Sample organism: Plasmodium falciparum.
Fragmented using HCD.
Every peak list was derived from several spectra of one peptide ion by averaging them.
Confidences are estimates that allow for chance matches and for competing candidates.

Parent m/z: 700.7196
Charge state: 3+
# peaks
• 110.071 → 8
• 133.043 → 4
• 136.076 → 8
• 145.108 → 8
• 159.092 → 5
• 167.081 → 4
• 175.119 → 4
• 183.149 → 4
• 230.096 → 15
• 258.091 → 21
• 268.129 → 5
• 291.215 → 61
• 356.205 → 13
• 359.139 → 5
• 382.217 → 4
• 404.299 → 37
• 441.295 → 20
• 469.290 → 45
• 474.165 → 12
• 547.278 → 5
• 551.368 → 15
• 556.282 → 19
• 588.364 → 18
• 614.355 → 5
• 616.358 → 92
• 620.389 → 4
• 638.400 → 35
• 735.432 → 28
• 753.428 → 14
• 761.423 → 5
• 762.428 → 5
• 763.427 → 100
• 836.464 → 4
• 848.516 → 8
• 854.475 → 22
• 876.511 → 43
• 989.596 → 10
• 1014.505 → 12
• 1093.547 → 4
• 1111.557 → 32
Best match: (+144.10)-GPGLFFILPC(+57.02)TDSFIK(+144.10), 99%
Modified residues: an iTRAQ 4-plex tag on the N-terminus, carbamidomethylation on C10 and an iTRAQ 4-plex tag on K16
Chemical formula: C95[13C]6H154N20[15N]2O24S
Theoretical neutral mass: 2099.1369 Da
Explained intensity: 93%
Residues the ladder does not order: G1-G3
Annotation:
| m/z | ion |
|---|---|
| 291.215 | y1 +K(+144.10) |
| 404.299 | y2 +I |
| 551.368 | y3 +F |
| 638.400 | y4 +S |
| 753.428 | y5 +D |
| 854.475 | y6 +T |
| 1014.505 | y7 +C(+57.02) |
| 1111.557 | y8 +P |
| 556.282 | y8^2 |
| 356.205 | b3 +(+144.10)-GPG |
| 469.290 | b4 +L |
| 616.358 | b5 +F |
| 763.427 | b6 +F |
| 876.511 | b7 +I |
| 989.596 | b8 +L |
| 620.389 | y4-18 |
| 836.464 | y6-18 |
| 1093.547 | y8-18 |
| 547.278 | y8-18^2 |
| 441.295 | a4 |
| 588.364 | a5 |
| 735.432 | a6 |
| 848.516 | a7 |
| 230.096 | int(PC(+57.02)-28) |
| 258.091 | int(PC(+57.02)) |
| 359.139 | int(PC(+57.02)T) |
| 474.165 | int(PC(+57.02)TD) |
| 133.043 | immonium C(cam) |
| 145.108 | tag ion |